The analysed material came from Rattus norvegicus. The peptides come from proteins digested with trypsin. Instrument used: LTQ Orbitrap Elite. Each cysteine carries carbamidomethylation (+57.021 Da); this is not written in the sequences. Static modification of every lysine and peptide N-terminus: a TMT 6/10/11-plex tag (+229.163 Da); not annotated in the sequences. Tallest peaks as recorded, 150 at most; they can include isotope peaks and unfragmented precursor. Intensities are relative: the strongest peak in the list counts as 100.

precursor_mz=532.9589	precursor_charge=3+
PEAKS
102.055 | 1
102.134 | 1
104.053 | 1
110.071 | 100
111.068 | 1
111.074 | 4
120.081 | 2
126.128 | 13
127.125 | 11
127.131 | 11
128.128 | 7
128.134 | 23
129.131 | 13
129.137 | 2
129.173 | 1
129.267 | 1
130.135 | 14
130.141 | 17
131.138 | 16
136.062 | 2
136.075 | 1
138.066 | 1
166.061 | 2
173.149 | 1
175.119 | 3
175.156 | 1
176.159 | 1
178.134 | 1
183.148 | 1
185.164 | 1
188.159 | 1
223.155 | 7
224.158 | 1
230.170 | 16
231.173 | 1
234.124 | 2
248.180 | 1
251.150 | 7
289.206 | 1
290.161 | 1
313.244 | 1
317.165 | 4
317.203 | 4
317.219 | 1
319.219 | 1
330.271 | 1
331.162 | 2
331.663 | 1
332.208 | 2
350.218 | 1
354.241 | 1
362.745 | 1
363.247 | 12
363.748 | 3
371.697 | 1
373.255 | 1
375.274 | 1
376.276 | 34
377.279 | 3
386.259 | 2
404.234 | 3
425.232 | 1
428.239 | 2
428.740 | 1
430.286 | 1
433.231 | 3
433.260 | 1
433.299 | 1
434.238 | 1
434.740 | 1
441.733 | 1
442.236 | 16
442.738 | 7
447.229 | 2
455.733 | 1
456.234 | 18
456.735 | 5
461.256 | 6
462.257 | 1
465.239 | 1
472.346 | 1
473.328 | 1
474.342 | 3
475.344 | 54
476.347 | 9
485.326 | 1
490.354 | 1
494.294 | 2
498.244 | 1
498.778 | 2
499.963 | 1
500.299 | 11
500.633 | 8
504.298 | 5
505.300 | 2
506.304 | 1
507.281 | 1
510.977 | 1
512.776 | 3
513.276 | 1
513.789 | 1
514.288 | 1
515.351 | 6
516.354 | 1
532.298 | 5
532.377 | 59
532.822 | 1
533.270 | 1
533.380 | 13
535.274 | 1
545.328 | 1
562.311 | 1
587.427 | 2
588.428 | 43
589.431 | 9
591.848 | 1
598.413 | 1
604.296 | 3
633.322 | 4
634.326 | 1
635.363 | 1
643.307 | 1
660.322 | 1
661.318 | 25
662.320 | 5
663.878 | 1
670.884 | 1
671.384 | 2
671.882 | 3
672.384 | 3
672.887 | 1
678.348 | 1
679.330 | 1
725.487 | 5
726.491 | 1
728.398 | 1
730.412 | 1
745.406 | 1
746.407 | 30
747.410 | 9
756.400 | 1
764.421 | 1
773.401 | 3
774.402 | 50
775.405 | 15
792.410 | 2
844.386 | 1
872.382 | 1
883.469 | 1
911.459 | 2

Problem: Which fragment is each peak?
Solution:
376.276: y1 +K
475.344: y2 +V
588.428: y3 +L
725.487: y4 +H
363.247: y4++
317.203: b1 +S
404.234: b2 +S
535.274: b3 +M
872.382: b6 +S(ph)GL
591.848: y9-H3PO4++
604.296: b4-H3PO4
661.318: b5-H3PO4
774.402: b6-H3PO4
911.459: b7-H3PO4
456.234: b7-H3PO4++
512.776: b8-H3PO4++
562.311: b9-H3PO4++
289.206: a1
507.281: a3
844.386: a6
500.299: precursor-H3PO4+++
223.155: int(LH-CO)
251.150: int(LH)
350.218: int(HLV)
104.053: imm M
110.071: imm H
230.170: intact tag
126.128: tag reporter
127.125: tag reporter
127.131: tag reporter
128.128: tag reporter
128.134: tag reporter
129.131: tag reporter
129.137: tag reporter
130.135: tag reporter
130.141: tag reporter
131.138: tag reporter
111.074: imm H isotope
224.158: int(LH-CO) isotope
231.173: intact tag isotope
363.748: y4++ isotope
377.279: y1 isotope
456.735: b7-H3PO4++ isotope
476.347: y2 isotope
500.633: precursor-H3PO4+++ isotope
513.276: b8-H3PO4++ isotope
589.431: y3 isotope
662.320: b5-H3PO4 isotope
726.491: y4 isotope
775.405: b6-H3PO4 isotope

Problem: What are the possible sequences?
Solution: SSMS(ph)GLHLVK
Confidence: near certain, 99%
Other possibilities: -